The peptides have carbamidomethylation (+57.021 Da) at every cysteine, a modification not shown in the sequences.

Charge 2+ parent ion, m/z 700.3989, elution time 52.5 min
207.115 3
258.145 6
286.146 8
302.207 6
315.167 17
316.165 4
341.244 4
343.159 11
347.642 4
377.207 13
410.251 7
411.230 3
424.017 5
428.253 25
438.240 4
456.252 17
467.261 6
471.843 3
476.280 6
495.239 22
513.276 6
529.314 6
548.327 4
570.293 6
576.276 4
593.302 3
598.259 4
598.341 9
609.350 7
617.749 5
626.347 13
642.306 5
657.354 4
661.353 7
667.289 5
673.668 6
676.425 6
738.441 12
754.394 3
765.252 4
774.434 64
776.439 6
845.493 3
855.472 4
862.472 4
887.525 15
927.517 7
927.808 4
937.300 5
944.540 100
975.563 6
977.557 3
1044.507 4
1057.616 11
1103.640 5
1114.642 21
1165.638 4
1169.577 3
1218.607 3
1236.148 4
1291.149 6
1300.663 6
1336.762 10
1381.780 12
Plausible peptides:
- GERIGIIGKNGTGK (good, 90%)
Elemental formula: C59H106N20O19; Mass error: -7.9 ppm; Intensity explained: 47%; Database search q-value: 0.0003; Precursor neutral mass: 1398.783 Da; Residues the ladder does not order: G1-R3, G8-K14
Peak annotations: 944.54 y10 | 774.43 y8 | 428.25 a4 | 456.25 b4 | 887.53 y9 | 626.35 b6 | 1057.62 y11 | 286.15 int(ER) | 927.52 y10-NH3 | 661.35 y7 | 513.28 b5 | 529.31 y11^2 | 438.24 b4-H2O

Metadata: The sample derives from Flavobacterium johnsoniae. The protease used was trypsin. MS used: timsTOF Pro.